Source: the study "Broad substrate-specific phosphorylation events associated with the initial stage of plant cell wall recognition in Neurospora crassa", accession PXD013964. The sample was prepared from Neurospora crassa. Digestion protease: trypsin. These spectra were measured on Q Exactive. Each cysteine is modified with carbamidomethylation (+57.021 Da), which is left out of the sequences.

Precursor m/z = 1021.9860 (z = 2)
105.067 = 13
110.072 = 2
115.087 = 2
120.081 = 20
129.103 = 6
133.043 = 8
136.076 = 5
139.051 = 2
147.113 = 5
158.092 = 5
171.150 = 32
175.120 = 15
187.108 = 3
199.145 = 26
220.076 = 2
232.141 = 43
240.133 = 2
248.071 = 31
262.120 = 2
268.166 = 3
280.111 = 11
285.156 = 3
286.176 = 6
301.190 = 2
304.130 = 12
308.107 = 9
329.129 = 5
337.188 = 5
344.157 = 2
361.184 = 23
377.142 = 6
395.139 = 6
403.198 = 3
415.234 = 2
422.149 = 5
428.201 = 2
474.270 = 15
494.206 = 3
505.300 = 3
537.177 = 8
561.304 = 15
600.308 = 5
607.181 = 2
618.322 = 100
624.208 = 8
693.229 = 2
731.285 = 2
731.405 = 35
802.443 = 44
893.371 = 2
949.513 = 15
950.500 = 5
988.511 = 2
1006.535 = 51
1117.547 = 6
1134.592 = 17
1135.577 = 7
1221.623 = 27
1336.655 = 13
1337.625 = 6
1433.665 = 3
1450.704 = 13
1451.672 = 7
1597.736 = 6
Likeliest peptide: VVSCFNDSQGFAIGSIEGR (0.99)
Mods: only the fixed ones
Error: +2.3 ppm
Share of listed intensity explained: 82%
Bond coverage: 16 of 18
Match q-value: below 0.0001
Source protein: Poly(A)+ RNA export protein (NCU04288, Q7S7P1)
Location: 209-227
Species: Neurospora crassa
Order taken from the database: C4-F5
Annotated peaks: y1 +R = 175.120 | y2 +G = 232.141 | y3 +E = 361.184 | y4 +I = 474.270 | y5 +S = 561.304 | y6 +G = 618.322 | y7 +I = 731.405 | y8 +A = 802.443 | y9 +F = 949.513 | y10 +G = 1006.535 | y11 +Q = 1134.592 | y12 +S = 1221.623 | y13 +D = 1336.655 | y14 +N = 1450.704 | b2 +VV = 199.145 | b3 +S = 286.176 | y1-NH3 = 158.092 | y3-NH3 = 344.157 | y6-H2O = 600.308 | y14-NH3 = 1433.665 | b3-H2O = 268.166 | b4-H2O = 428.201 | a2 = 171.150 | internal-VS = 187.108 | internal-SC-CO = 220.076 | internal-SC = 248.071 | internal-FN = 262.120 | internal-CF-CO = 280.111 | internal-CF = 308.107 | internal-SCF = 395.139 | internal-CFN = 422.149 | internal-VSCF = 494.206 | internal-CFND = 537.177 | imm(F) = 120.081 | imm(C(cam)) = 133.043